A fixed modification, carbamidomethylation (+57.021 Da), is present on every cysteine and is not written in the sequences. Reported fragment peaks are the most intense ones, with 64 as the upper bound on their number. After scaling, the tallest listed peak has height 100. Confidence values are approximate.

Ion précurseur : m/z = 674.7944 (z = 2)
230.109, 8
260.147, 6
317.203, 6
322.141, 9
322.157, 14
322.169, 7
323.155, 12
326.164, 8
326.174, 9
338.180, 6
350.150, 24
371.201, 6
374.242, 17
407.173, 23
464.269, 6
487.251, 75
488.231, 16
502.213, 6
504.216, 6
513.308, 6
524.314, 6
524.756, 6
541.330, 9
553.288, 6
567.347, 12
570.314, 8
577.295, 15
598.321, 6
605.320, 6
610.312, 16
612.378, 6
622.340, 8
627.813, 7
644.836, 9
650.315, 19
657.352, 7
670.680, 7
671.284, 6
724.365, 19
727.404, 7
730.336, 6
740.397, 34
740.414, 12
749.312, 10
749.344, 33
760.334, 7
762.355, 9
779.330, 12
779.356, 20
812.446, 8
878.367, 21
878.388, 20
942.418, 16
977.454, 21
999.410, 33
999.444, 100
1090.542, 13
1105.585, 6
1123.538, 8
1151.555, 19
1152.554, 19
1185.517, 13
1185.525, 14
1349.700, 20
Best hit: YWGYEYPDQK
Reliability: 99%
Other possibilities: none
Mods: none | Formula: C65H81N13O19 | Calculated monoisotopic mass: 1347.5772 Da | Protein: Cytochrome c oxidase subunit 2 (coxB, A0A0H3CF54) | Taxon: Caulobacter vibrioides | Specificity: one end was not made by the enzyme
Matched peaks:
230.109, 8 ?
260.147, 6 ?
317.203, 6 ?
322.141, 9 ?
322.157, 14 a2
322.169, 7 ?
323.155, 12 ?
326.164, 8 ?
326.174, 9 ?
338.180, 6 ?
350.150, 24 b2
371.201, 6 ?
374.242, 17 ?
407.173, 23 b3
464.269, 6 ?
487.251, 75 y4
488.231, 16 ?
502.213, 6 ?
504.216, 6 ?
513.308, 6 ?
524.314, 6 ?
524.756, 6 ?
541.330, 9 ?
553.288, 6 ?
567.347, 12 ?
570.314, 8 ?
577.295, 15 ?
598.321, 6 ?
605.320, 6 ?
610.312, 16 ?
612.378, 6 ?
622.340, 8 ?
627.813, 7 ?
644.836, 9 ?
650.315, 19 y5
657.352, 7 ?
670.680, 7 ?
671.284, 6 ?
724.365, 19 ?
727.404, 7 ?
730.336, 6 ?
740.397, 34 ?
740.414, 12 ?
749.312, 10 ?
749.344, 33 ?
760.334, 7 ?
762.355, 9 ?
779.330, 12 ?
779.356, 20 y6
812.446, 8 ?
878.367, 21 ?
878.388, 20 ?
942.418, 16 y7
977.454, 21 ?
999.410, 33 ?
999.444, 100 y8
1090.542, 13 ?
1105.585, 6 ?
1123.538, 8 ?
1151.555, 19 ?
1152.554, 19 ?
1185.517, 13 ?
1185.525, 14 y9
1349.700, 20 ?

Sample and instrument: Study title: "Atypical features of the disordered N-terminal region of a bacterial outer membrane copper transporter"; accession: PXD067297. Derived from Caulobacter vibrioides NA1000. Caulobacter vibrioides strains with mutated or truncated PcoB (outer membrane copper transporter) and PcoA were compared by proteomics of periplasmic/outer membrane fractions. The study asks how the PcoB N-terminal domain affects PcoA and PcoB abundance and stability. Periplasmic/OM extraction with Zwittergent, FASP digestion with trypsin or trypsin/Glu-C, nanoElute C18 column, timsTOF Pro PASEF, Mascot search. Experimental condition: strain: NA1000; medium: PYE. The protease here was trypsin. Spectra from timsTOF Pro.